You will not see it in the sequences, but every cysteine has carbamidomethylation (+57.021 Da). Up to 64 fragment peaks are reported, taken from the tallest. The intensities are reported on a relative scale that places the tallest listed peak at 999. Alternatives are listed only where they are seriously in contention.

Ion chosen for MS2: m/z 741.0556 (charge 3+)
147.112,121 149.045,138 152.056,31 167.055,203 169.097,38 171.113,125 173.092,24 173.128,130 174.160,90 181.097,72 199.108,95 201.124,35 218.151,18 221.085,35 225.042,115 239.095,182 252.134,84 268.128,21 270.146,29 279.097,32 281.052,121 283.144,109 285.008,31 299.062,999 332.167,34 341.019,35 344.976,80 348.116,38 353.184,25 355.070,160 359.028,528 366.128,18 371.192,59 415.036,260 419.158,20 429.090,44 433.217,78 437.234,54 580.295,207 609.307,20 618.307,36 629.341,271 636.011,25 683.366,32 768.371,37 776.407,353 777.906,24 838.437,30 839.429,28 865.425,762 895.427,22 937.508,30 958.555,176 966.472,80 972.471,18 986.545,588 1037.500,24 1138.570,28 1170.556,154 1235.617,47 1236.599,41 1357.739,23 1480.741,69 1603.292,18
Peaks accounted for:
y6: 580.295
y8: 768.371
y9: 865.425
y9^2+: 433.217
y10: 966.472
y11: 1037.500
y12: 1138.570
y13: 1235.617
y13^2+: 618.307
b5: 629.341
b6: 776.407
b7^2+: 437.234
b8: 986.545
y7-18^2+: 332.167
y13-18^2+: 609.307
a8: 958.555
PTA-18 internal: 252.134
PTA internal: 270.146
PTAT internal: 371.192
Best match: RFPIDFPLPTATPSTPGGHGR
Chance of being right: 0.99
Modifications: none
Formula: C101H153N29O28
Error: +0.4 ppm
Backbone bonds with an ion: 10 of 20
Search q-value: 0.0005
From protein: Cytosolic carboxypeptidase 1 (ccpp-1, O76373)
Location: 377-397
Organism: Caenorhabditis elegans
Precursor neutral mass: 2220.145 Da
Order not fixed by the main ion series: R1-D5, S14-T15, P16-R21

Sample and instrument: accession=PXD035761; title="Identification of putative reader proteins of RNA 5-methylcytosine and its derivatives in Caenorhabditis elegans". Sampled organism(s): Caenorhabditis elegans. Sample details: material: whole worm lysate, RNA bait pulldown; time: gravid adult; medium: NGM plates with E. coli HB101. Digest: trypsin. Spectra were acquired on Q Exactive. The peak lists were processed by MaxQuant, which moves fragments of known charge to their 1+ m/z.